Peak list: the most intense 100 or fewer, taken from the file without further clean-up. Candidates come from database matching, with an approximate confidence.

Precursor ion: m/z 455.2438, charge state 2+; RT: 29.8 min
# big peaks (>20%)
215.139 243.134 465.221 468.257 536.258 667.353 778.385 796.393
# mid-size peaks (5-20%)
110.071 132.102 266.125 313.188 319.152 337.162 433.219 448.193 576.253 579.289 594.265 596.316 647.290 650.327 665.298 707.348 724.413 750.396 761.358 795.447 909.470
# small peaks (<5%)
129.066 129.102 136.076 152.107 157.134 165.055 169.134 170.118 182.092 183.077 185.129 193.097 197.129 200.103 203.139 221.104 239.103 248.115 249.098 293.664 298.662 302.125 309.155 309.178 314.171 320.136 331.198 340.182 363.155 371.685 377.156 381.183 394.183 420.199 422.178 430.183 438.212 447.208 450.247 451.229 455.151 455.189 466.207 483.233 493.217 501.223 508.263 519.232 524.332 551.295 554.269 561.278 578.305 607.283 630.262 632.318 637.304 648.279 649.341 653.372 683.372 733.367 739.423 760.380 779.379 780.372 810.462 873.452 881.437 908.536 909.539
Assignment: LEAQHQAL
Probability: 0.99
Modifications: none
Monoisotopic mass: 908.4716 Da
Matched intensity: 65%
From protein: Plectin (PLEC, Q15149)
Measured neutral mass: 908.473 Da
Fragment ions: y1 (132.10), y2 (203.14), y3 (331.20), y4 (468.26), y5 (596.32), y5^2+ (298.66), y6 (667.35), y7 (796.39), b2 (243.13), b3 (314.17), b5 (579.29), b6 (707.35), b7 (778.39), y2-18 (185.13), y3-18 (313.19), y4-18 (450.25), y4-17 (451.23), y6-17 (650.33), b5-18 (561.28), b7-18 (760.38), b7-17 (761.36), b7-17^2+ (381.18), a2 (215.14), a5 (551.30), int AQ (200.10), int QH (266.13), int AQH (337.16), int QHQ (394.18), int AQHQ (465.22), int EAQH (466.21), immonium H (110.07)

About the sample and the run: Sample organism: Homo sapiens. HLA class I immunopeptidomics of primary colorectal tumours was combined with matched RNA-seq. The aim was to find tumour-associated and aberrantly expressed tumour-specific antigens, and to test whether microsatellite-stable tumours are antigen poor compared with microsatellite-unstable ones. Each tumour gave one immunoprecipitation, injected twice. Conditions of this sample: material: primary tumor tissue (colon); clinical group: colorectal adenocarcinoma; extract: HLA class I peptides (W6/32 immunoprecipitation). The peptides were not produced by a protease digestion step. Spectra were acquired on Orbitrap Ascend.